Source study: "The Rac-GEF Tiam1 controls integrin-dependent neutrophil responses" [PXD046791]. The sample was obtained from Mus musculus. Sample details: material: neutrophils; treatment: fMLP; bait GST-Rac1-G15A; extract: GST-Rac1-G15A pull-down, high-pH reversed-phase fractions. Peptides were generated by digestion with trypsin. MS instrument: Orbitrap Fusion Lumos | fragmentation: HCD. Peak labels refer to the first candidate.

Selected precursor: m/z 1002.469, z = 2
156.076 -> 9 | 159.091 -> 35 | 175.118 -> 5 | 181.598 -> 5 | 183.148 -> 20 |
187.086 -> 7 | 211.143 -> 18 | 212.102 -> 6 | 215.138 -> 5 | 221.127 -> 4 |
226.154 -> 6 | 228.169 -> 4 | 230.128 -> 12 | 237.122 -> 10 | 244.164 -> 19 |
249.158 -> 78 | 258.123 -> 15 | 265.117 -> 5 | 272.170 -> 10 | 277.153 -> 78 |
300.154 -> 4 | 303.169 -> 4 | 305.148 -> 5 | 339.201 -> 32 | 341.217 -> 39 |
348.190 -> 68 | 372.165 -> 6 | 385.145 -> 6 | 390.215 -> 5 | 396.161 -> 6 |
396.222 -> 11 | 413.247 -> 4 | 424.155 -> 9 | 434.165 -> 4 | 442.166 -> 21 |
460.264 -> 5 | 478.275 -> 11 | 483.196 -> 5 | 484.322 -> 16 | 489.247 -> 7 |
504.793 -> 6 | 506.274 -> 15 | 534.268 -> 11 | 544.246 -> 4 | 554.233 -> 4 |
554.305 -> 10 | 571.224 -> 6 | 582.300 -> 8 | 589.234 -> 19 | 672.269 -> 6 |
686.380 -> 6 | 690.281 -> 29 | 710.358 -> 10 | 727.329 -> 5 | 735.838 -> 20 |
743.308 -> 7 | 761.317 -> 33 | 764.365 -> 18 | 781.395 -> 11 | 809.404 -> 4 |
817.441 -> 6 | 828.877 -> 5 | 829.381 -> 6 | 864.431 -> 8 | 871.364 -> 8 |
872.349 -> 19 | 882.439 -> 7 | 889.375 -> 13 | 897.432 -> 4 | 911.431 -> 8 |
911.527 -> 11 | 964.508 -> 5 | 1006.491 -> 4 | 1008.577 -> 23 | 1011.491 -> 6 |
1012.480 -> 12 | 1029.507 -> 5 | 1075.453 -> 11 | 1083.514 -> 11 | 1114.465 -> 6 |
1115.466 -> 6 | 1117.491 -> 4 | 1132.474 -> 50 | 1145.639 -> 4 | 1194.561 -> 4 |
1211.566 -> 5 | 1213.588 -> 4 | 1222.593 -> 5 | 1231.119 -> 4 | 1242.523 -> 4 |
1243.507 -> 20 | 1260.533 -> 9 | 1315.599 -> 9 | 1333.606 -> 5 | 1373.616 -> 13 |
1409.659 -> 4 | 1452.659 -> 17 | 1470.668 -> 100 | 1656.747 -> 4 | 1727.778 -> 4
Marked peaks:
156.076: y1 +H
385.145: y4 +GGD
442.166: y5 +G
589.234: y6 +F
690.281: y7 +T
761.317: y8 +A
889.375: y9 +Q
1075.453: y10 +W
1132.474: y11 +G
1260.533: y12 +Q
1373.616: y13 +L
1470.668: y14 +P
735.838: y14++
1656.747: y15 +W
828.877: y15++
1727.778: y16 +A
277.153: b2 +YI
348.190: b3 +A
534.268: b4 +W
424.155: y5-H2O
571.224: y6-H2O
672.269: y7-H2O
743.308: y8-H2O
871.364: y9-H2O
872.349: y9-NH3
1114.465: y11-H2O
1242.523: y12-H2O
1243.507: y12-NH3
1452.659: y14-H2O
727.329: y14-NH3++
249.158: a2
506.274: a4
183.148: internal PL-CO
211.143: internal PL
230.128: internal AW-CO
258.123: internal AW
339.201: internal PLQ
372.165: internal QGW
396.222: internal PLQG
582.300: internal PLQGW
710.358: internal PLQGWQ
159.091: imm(W)
829.381: y15++ iso1
1115.466: y11-H2O iso1
Top candidate: YIAWPLQGWQATFGGGDH, 0.99
Calculated mass: 2002.9326 Da
Bond coverage: 14 of 17
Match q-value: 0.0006
Protein: Glutathione S-transferase class-mu 26 kDa isozyme (P08515)
Position in protein: 198-215
Species: Schistosoma japonicum
Precursor neutral mass: 2002.923 Da
Cleavage: one end was not made by the enzyme
Order taken from the database: Y1-I2, G15-D17